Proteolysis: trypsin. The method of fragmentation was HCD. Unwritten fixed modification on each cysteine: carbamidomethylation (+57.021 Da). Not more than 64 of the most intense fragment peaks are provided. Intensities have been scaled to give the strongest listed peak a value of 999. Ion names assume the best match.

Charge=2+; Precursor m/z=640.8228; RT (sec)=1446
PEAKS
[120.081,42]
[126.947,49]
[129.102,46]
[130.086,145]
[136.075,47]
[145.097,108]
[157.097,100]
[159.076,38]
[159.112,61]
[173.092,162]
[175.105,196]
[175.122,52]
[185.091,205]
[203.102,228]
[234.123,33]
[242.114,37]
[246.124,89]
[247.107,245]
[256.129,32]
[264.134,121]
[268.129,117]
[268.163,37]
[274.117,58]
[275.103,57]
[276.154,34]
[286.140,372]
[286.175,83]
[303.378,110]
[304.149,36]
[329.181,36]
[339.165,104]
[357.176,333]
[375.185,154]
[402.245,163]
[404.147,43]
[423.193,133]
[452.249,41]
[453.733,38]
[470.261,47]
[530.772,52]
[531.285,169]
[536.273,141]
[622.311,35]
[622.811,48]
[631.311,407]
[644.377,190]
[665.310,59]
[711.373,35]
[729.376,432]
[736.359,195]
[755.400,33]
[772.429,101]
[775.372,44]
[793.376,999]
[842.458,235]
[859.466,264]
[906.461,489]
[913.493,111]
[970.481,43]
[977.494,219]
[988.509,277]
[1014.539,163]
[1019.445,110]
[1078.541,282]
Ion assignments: 276.154 [y2] | 423.193 [y3] | 536.273 [y4] | 665.310 [y5] | 736.359 [y6] | 793.376 [y7] | 906.461 [y8] | 453.733 [y8++] | 977.494 [y9] | 1078.541 [y10] | 203.102 [b2] | 304.149 [b3] | 375.185 [b4] | 129.102 [y1-H2O] | 130.086 [y1-NH3] | 729.376 [y7-CH4SO] | 775.372 [y7-H2O] | 842.458 [y8-CH4SO] | 913.493 [y9-CH4SO] | 1014.539 [y10-CH4SO] | 530.772 [y10-H2O++] | 185.091 [b2-H2O] | 286.140 [b3-H2O] | 357.176 [b4-H2O] | 470.261 [b5-H2O] | 175.105 [a2] | 145.097 [TA-CO internal] | 173.092 [TA internal] | 268.163 [TAL-H2O internal] | 286.175 [TAL internal]
Sequences that fit:
* TTTALGAELM[Oxidation]EK, 0.99
Chemical formula: C53H93N13O21S; Error: -1.5 ppm; Share of listed intensity explained: 63%; Bonds covered: 9 of 11; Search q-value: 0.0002